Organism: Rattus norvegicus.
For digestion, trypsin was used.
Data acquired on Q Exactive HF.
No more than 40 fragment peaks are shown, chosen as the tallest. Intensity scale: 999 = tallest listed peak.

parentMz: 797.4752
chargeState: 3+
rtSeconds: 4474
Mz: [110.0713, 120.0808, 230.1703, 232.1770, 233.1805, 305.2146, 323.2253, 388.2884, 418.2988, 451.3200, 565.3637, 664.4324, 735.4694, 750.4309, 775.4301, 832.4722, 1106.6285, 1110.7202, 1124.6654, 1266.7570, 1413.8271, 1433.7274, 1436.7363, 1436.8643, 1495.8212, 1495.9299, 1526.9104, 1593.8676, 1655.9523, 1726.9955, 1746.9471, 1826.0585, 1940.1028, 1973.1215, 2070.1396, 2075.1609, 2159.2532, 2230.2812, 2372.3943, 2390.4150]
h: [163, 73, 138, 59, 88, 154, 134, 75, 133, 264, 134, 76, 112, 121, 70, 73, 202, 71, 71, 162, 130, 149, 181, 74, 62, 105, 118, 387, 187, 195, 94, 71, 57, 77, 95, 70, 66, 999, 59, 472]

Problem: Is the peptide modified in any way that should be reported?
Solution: Yes, it has a TMTpro tag on the N-terminus, a TMTpro tag on K5 and a TMTpro tag on K13.

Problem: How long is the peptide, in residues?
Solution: Residue count: 13.

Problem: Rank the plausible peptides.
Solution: [TMTpro]-IATEK[TMTpro]DFLEAVNK[TMTpro]
ID confidence: 99%
Other candidates: none

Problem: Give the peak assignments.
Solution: {"120.0808": "immonium F", "305.2146": "cleaved tag", "418.2988": "b1", "451.3200": "y1", "565.3637": "y2", "664.4324": "y3", "735.4694": "y4", "1124.6654": "y7", "1266.7570": "b6", "1413.8271": "b7", "1526.9104": "b8", "1655.9523": "b9", "1726.9955": "b10", "1826.0585": "b11", "1940.1028": "b12", "1973.1215": "y12", "2390.4150": "precursor"}